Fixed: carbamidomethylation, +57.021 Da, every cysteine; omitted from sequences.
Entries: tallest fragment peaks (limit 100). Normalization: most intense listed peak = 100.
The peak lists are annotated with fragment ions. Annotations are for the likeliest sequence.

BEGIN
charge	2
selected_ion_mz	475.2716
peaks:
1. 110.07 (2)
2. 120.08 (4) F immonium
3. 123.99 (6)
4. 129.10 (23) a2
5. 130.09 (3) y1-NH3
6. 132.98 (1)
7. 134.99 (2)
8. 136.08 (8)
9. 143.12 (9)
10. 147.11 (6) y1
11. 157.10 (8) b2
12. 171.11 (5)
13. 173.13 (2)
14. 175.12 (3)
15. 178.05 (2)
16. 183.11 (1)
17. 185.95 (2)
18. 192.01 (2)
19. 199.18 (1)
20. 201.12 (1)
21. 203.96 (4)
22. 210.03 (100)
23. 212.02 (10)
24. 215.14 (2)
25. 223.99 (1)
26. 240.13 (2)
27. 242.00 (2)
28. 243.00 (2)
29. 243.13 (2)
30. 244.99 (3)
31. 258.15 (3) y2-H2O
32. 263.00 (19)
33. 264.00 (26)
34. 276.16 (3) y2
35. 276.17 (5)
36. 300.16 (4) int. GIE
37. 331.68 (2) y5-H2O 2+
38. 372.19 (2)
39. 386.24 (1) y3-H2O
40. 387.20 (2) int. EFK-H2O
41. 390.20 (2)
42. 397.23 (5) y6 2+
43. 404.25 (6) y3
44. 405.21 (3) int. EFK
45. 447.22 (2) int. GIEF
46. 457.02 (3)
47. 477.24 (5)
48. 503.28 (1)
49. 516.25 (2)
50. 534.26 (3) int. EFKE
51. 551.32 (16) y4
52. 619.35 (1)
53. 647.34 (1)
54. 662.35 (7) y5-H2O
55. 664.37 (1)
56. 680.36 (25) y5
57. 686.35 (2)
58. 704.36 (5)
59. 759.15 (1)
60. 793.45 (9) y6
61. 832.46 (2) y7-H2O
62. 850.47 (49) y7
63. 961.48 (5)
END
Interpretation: VGIEFKEK (confidence 99%)
Modifications: none
Monoisotopic mass: 948.5280 Da
Precursor error: +0.6 ppm
Intensity explained: 42%
Bond coverage: 7 of 7
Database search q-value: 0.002
Peptide ends: one end was not made by the enzyme

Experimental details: Material from Homo sapiens was analysed. Experimental condition: strain: HEK293T; material: cell lysate pulldown; extract: neutravidin affinity pulldown. Cleavage enzyme: trypsin. The measurements were made on Orbitrap Exploris 480. Fragments with a clear isotope pattern were recalculated as singly charged ions.